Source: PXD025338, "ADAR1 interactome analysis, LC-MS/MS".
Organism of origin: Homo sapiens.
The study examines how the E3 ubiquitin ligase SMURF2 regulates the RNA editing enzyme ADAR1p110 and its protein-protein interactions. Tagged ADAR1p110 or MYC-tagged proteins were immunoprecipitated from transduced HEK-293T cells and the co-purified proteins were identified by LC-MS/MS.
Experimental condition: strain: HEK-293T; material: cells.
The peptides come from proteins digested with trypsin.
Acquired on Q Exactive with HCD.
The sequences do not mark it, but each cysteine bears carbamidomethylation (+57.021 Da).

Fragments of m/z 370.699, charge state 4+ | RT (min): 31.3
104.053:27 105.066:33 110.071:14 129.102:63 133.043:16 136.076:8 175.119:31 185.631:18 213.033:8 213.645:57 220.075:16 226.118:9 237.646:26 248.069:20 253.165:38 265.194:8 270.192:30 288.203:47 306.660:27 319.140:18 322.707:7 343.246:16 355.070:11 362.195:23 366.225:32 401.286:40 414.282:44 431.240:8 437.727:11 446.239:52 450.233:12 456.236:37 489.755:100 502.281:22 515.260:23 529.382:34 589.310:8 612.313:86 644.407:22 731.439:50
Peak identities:
104.053,M immonium
133.043,C(cam) immonium
175.119,y(1)
220.075,internal SC-28
248.069,internal SC
253.165,b(2)-17
265.194,y(4)^2
270.192,b(2)
288.203,y(2)
322.707,y(5)^2
343.246,a(3)
366.225,y(6)^2
401.286,y(3)
437.727,y(7)-17^2
446.239,y(7)^2
456.236,y(11)^3
489.755,y(8)^2
502.281,b(4)
529.382,y(4)
589.310,b(5)
644.407,y(5)
731.439,y(6)
Suggested sequence: LRTMSCSDKILR [99%]
Explained intensity: 58%
Cleavages seen: 10 of 11
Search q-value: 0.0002
Organism: Homo sapiens
Order not shown by the fragments: T3-M4